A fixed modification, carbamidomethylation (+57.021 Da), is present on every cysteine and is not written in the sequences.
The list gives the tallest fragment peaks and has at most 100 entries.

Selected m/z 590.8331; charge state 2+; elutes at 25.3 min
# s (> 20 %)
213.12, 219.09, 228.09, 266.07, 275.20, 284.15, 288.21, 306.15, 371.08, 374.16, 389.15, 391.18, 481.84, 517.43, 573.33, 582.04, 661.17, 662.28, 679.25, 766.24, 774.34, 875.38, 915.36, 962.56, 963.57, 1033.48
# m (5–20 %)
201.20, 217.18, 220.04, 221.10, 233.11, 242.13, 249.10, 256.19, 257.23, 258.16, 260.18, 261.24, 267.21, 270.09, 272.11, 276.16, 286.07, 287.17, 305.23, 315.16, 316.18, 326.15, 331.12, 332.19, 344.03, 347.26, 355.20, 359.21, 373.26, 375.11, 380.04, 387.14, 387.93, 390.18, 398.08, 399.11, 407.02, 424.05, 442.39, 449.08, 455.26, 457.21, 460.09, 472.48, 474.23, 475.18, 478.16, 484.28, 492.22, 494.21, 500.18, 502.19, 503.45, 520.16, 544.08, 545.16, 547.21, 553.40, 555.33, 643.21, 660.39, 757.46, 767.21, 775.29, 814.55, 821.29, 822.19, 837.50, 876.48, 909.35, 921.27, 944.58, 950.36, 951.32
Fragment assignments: 275.20 -> y(2), 374.16 -> y(3), 661.17 -> y(6), 774.34 -> y(7), 875.38 -> y(8), 962.56 -> y(9), 481.84 -> y(9)++, 1033.48 -> y(10), 219.09 -> b(2), 306.15 -> b(3), 407.02 -> b(4), 520.16 -> b(5), 389.15 -> b(4)-H2O, 502.19 -> b(5)-H2O, 390.18 -> b(4)-H2O iso1, 662.28 -> y(6) iso1, 775.29 -> y(7) iso1, 876.48 -> y(8) iso1, 963.57 -> y(9) iso1
Candidate sequences:
1. FASTIASEVKK	almost certain, 99%
Mods: none; Monoisotopic mass: 1179.6499 Da; Mass error: +1.4 ppm; Explained intensity: 37%; Bonds covered: 7 of 10; Protein match: Putative uncharacterized protein YvcB (yvcB, O06966); Residues: 27-37; Species: Bacillus subtilis

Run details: The sample comes from Bacillus subtilis subsp. subtilis NCIB 3610 = ATCC 6051 = DSM 10. The sample: strain: NCIB 3610; material: pellicle biofilm cells; time: 28 h. Proteins were digested with trypsin. Peptides were fragmented with HCD. Fragment tolerance: 0.5 m/z.